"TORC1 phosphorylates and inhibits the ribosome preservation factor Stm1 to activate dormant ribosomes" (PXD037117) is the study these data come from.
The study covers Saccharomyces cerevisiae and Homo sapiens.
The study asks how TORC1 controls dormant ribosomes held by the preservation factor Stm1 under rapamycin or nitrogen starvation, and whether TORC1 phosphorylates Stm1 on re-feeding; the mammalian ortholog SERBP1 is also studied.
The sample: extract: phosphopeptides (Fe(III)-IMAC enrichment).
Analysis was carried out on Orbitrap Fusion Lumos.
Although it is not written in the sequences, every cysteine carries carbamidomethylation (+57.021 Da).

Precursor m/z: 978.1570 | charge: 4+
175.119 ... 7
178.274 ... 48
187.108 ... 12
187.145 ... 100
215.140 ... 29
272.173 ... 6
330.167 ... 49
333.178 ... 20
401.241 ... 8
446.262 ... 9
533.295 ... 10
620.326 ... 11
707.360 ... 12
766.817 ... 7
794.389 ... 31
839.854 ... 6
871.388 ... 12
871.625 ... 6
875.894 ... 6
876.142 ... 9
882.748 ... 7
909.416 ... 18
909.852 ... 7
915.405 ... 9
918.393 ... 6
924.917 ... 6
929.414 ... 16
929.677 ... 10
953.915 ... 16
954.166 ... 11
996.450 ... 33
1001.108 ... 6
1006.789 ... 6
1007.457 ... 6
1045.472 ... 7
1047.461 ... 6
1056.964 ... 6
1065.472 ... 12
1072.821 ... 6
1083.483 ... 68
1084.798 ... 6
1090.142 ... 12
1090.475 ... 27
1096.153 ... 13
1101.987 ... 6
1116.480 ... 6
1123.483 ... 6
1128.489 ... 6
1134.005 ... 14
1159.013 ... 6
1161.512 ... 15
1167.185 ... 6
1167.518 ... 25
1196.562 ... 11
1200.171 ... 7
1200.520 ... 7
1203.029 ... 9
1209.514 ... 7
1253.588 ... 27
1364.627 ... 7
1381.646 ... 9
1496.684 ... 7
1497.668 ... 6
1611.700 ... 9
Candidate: TLDVS(+79.97)TDEEDKIHHSSES(+79.97)KDDQGLSSDSSSSLGEK (0.15); alternatively TLDVS(+79.97)T(+79.97)DEEDKIHHSSESKDDQGLSSDSSSSLGEK (0.15); alternatively TLDVSTDEEDKIHHS(+79.97)SES(+79.97)KDDQGLSSDSSSSLGEK (0.10); alternatively TLDVS(+79.97)TDEEDKIHHS(+79.97)SESKDDQGLSSDSSSSLGEK (0.10)
Assigned peaks under the best match: 187.145 a2 | 215.140 b2 | 330.167 b3 | 333.178 y3 | 446.262 y4 | 533.295 y5 | 620.326 y6 | 707.360 y7 | 794.389 y8 | 909.416 y9 | 996.450 y10 | 1065.472 y11-H2O | 1083.483 y11 | 1196.562 y12 | 1253.588 y13 | 1364.627 y14-NH3 | 1381.646 y14 | 1496.684 y15 | 1497.668 y15 iso1 | 1611.700 y16